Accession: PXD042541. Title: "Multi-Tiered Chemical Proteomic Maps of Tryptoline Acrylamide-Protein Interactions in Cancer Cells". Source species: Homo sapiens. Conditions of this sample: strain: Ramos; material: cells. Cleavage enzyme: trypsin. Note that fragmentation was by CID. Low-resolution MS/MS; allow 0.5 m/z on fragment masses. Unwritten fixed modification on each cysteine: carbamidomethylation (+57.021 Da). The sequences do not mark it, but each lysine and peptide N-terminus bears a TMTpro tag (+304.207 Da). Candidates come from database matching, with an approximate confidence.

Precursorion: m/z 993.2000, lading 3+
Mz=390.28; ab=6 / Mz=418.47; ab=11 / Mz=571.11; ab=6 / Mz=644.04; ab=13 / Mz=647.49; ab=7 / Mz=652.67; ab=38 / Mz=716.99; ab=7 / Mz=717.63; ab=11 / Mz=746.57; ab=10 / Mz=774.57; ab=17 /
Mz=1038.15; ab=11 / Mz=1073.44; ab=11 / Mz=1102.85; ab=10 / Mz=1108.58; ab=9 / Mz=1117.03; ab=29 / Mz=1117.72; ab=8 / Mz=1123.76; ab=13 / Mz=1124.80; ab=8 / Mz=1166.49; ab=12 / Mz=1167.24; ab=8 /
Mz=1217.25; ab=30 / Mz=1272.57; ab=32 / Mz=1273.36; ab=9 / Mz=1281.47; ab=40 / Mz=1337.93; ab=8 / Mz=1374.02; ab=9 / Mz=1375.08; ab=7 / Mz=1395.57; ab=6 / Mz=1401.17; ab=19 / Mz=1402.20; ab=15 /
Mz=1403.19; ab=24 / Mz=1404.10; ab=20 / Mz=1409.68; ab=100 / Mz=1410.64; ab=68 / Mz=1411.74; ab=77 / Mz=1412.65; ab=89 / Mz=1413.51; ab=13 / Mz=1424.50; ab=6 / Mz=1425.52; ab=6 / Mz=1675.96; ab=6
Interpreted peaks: 774.57 -> y7+, 571.11 -> y10++, 652.67 -> y11++, 716.99 -> y12++, 1675.96 -> y14+, 1073.44 -> y19++, 1117.03 -> y20++, 1166.49 -> y21++, 418.47 -> b1+, 647.49 -> b3+, 746.57 -> b4+, 1102.85 -> b17++, 1123.76 -> y10-NH3+, 390.28 -> a1+, 1124.80 -> y10-NH3+ iso1
Best hit: LQTVSAGNVQNEEYPIRPSTLNSR
Confidence in the match: 0.90
Calculated mass: 2976.5590 Da
Bond coverage: 9 of 23
Stretches of unproven order: Q2-T3, A6-Q10, N11-E12, P15-R17, P18-R24